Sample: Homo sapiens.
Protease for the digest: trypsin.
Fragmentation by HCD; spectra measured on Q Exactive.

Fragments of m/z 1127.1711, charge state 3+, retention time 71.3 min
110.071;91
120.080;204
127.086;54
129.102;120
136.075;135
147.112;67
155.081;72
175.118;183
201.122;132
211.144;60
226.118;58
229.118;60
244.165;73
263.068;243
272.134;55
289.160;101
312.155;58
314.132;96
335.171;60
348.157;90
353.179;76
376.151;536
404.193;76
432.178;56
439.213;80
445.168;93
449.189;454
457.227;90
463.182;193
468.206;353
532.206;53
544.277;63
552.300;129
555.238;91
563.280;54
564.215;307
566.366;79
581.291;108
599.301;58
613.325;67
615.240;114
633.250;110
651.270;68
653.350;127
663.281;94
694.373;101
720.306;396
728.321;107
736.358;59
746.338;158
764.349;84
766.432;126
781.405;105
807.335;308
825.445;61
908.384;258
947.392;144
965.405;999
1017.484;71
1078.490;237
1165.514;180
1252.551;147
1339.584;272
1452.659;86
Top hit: M(+15.99)DISSTISDFM(+15.99)SPGPTDLLSSSLGTSGVDC(+57.02)NR
Confidence in the match: 98%
Alternatives: none
Modified residues: oxidation on M1, oxidation on M11 and carbamidomethylation on C30 | Formula: C137H223N37O56S3 | Precursor mass error: +0.4 ppm | Explained intensity: 74% | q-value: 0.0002 | From protein: Basic helix-loop-helix ARNT-like protein 1 (BMAL1, O00327) | Location: 6-37 | Protein's organism: Homo sapiens | Observed mass: 3378.491 Da | Stretches of unproven order: M1-D2, S5-I7, S8-L18
Peak annotations:
110.071;91 "?"
120.080;204 "F immonium"
127.086;54 "int(PG-28)"
129.102;120 "?"
136.075;135 "?"
147.112;67 "?"
155.081;72 "int(PG)"
175.118;183 "y1"
201.122;132 "int(IS)"
211.144;60 "?"
226.118;58 "?"
229.118;60 "int(DI)"
244.165;73 "?"
263.068;243 "b2"
272.134;55 "y2-17"
289.160;101 "y2"
312.155;58 "b3-64"
314.132;96 "int(PTD)"
335.171;60 "?"
348.157;90 "a3"
353.179;76 "int(PGPT)"
376.151;536 "b3"
404.193;76 "?"
432.178;56 "?"
439.213;80 "?"
445.168;93 "b4-18"
449.189;454 "y3"
457.227;90 "?"
463.182;193 "b4"
468.206;353 "int(PGPTD)"
532.206;53 "b5-18"
544.277;63 "?"
552.300;129 "?"
555.238;91 "?"
563.280;54 "?"
564.215;307 "y4"
566.366;79 "?"
581.291;108 "int(PGPTDL)"
599.301;58 "?"
613.325;67 "?"
615.240;114 "?"
633.250;110 "b6-18"
651.270;68 "?"
653.350;127 "?"
663.281;94 "y5"
694.373;101 "?"
720.306;396 "y6"
728.321;107 "?"
736.358;59 "?"
746.338;158 "b7-18"
764.349;84 "b7"
766.432;126 "?"
781.405;105 "?"
807.335;308 "y7"
825.445;61 "?"
908.384;258 "y8"
947.392;144 "y9-18"
965.405;999 "y9"
1017.484;71 "?"
1078.490;237 "y10"
1165.514;180 "y11"
1252.551;147 "y12"
1339.584;272 "y13"
1452.659;86 "y14"